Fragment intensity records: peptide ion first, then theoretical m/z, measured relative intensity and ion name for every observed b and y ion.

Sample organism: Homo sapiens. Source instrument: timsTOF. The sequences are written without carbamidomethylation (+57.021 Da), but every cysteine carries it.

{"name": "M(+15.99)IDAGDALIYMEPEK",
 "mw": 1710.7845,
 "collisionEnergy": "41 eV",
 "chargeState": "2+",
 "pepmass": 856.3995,
 "peak_list": {"376.154": [100, "b3"],"633.291": [94, "y5"],"502.251": [80, "y4"],"619.239": [78, "b6"],"1022.523": [77, "y8"],"690.276": [71, "b7"],"276.155": [70, "y2"],"803.360": [62, "b8"],"1208.587": [59, "y10"],"261.127": [58, "b2"],"1265.608": [56, "y11"],"796.355": [49, "y6"],"1451.672": [49, "y13"],"909.439": [42, "y7"],"373.208": [40, "y3"],"916.444": [30, "b9"],"447.191": [28, "b4"],"1093.560": [27, "y9"],"1336.645": [24, "y12"]}}

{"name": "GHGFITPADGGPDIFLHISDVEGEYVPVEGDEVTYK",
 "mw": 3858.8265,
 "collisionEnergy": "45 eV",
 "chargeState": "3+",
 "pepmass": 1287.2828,
 "peak_list": {"399.178": [100, "b4"],"1231.585": [96, "b24++"],"966.984": [90, "b19++"],"896.426": [82, "b9"],"613.309": [81, "b6"],"639.335": [56, "y5"],"1362.651": [53, "b26++"],"1136.547": [30, "y10"],"512.262": [25, "b5"],"1010.469": [13, "b11"],"1074.031": [11, "b21++"]}}

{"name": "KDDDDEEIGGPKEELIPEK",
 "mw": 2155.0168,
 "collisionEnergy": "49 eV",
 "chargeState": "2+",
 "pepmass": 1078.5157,
 "peak_list": {"960.379": [100, "b8"],"589.210": [94, "b5"],"1074.422": [84, "b10"],"486.292": [81, "y4"],"1017.401": [81, "b9"],"373.208": [79, "y3"],"1299.570": [63, "b12"],"474.183": [55, "b4"],"1428.613": [37, "b13"]}}

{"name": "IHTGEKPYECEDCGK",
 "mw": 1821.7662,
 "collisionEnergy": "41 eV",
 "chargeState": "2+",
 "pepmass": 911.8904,
 "peak_list": {"479.192": [100, "y4"],"666.357": [74, "b6"],"251.150": [57, "b2"],"768.265": [22, "y6"],"1157.424": [10, "y9"]}}

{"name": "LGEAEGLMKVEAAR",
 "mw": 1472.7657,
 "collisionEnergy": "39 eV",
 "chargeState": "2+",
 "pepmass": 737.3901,
 "peak_list": {"500.235": [100, "b5"],"371.193": [53, "b4"],"804.440": [41, "y7"],"1174.625": [34, "y11"],"300.155": [31, "b3"],"1303.667": [27, "y12"],"1103.588": [15, "y10"],"1157.587": [11, "b11"],"1228.624": [9, "b12"]}}

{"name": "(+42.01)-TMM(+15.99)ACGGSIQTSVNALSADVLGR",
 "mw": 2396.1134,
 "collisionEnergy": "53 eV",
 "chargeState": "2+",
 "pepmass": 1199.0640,
 "peak_list": {"559.320": [100, "y5"],"717.389": [89, "y7"],"1201.654": [88, "y12"],"830.473": [68, "y8"],"630.357": [37, "y6"]}}